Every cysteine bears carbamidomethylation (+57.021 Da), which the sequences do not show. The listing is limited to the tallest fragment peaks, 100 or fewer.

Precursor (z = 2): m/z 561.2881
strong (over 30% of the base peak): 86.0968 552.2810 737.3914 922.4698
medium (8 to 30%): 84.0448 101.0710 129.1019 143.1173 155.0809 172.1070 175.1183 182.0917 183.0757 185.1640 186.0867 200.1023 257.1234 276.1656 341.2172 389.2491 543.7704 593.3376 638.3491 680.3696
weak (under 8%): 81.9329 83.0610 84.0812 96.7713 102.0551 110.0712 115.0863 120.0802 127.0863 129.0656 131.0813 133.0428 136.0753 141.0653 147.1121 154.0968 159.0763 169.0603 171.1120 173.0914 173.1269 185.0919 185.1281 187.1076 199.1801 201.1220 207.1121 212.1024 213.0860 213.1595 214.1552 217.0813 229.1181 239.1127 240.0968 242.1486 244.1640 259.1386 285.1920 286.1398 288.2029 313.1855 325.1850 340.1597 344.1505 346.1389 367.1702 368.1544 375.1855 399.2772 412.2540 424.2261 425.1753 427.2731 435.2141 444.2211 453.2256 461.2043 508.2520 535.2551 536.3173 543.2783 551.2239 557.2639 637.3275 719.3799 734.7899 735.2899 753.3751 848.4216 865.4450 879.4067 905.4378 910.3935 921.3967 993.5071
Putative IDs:
- QAGQGSGFITR (confidence 0.99)
PTMs: none
Cleavages seen: 10 of 10
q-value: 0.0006
Order taken from the database: none
Peaks accounted for: y1 at 175.1183; y2 at 276.1656; y3 at 389.2491; y4 at 536.3173; y5 at 593.3376; y6 at 680.3696; y7 at 737.3914; y8 at 865.4450; y9 at 922.4698; y10 at 993.5071; b2 at 200.1023; b3 at 257.1234; y2-17 at 259.1386; y7-18 at 719.3799; y8-17 at 848.4216; y8-18^2 at 424.2261; y9-17 at 905.4378; y9-17^2 at 453.2256; b2-18 at 182.0917; b2-17 at 183.0757; b3-18 at 239.1127; b3-17 at 240.0968; b4-18 at 367.1702; b4-17 at 368.1544; b5-17 at 425.1753; a1 at 101.0710; a2 at 172.1070; precursor-18^2 at 552.2810; internal AG at 129.0656; internal GQ at 186.0867; Imm-Q-17 at 84.0448; Imm-L/I at 86.0968; Imm-F at 120.0802

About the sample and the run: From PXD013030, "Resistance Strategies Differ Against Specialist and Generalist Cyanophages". Proteins were subjected to digestion with trypsin. Precursors were fragmented using HCD; instrument: Q Exactive.